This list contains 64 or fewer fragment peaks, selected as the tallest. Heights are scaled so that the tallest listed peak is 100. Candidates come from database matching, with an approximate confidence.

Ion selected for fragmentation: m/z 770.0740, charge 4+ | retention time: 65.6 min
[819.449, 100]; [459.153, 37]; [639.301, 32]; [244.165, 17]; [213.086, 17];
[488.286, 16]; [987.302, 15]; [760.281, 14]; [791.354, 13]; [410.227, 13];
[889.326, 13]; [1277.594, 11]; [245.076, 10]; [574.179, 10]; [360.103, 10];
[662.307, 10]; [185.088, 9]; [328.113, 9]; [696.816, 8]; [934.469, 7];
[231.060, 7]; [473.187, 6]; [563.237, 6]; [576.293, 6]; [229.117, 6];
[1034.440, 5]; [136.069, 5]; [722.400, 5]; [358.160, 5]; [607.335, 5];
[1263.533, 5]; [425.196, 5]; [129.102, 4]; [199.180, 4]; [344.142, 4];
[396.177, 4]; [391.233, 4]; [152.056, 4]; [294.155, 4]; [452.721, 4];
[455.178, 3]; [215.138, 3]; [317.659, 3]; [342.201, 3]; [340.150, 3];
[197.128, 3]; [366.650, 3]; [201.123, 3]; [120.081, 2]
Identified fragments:
244.165 → y_2 +PK
391.233 → y_3 +F
488.286 → y_4 +P
722.400 → y_6 +PH
819.449 → y_7 +P
410.227 → y_7^2
934.469 → y_8 +D
1277.594 → y_11 +PDM
639.301 → y_11^2
696.816 → y_12^2 +D
294.155 → b_3 +VGH
425.196 → b_4 +M
987.302 → b_8
574.179 → b_5-H2O
760.281 → b_7-H3PO4
889.326 → b_8-H3PO4
129.102 → a_2
201.123 → int(VE-CO)
213.086 → int(DP)
229.117 → int(VE)
231.060 → int(DD)
245.076 → int(DE)
328.113 → int(DPD)
340.150 → int(ELD-H2O)
342.201 → int(VEL)
344.142 → int(LDD)
358.160 → int(ELD)
360.103 → int(DDE)
459.153 → int(DPDM)
473.187 → int(ELDD)
576.293 → int(PPHPF)
120.081 → F immonium
Assignment: VGHMS[Phospho]S[Phospho]VELDDELLDPDMDPPHPFPK [highly likely, 90%]
Mods: phosphorylation on S5 and phosphorylation on S6 | Calculated monoisotopic mass: 3076.2637 Da | Matched intensity: 82% | Bonds covered: 11 of 25 | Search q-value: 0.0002 | Observed mass: 3076.267 Da | Order taken from the database: V1-H3, S5-E8, L9-L14, P16-M18, P21-H22, P25-K26

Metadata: The sample derives from Homo sapiens. Recorded for this sample: material: cancer cell line. Enzyme used for proteolysis: trypsin. Instrument: Q Exactive Plus.